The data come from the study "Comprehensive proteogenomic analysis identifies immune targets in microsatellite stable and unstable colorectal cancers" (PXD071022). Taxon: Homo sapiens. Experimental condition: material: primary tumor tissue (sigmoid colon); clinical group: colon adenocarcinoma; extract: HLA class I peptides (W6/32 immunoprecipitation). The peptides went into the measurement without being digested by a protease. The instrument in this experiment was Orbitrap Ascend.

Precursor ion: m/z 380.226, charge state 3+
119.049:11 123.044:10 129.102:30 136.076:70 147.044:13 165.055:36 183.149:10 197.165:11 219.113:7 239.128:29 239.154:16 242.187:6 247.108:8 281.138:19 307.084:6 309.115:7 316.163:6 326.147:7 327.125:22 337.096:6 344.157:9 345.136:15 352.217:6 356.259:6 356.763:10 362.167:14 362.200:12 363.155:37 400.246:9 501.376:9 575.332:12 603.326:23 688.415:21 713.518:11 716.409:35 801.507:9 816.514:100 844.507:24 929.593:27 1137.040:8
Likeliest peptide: no peptide assigned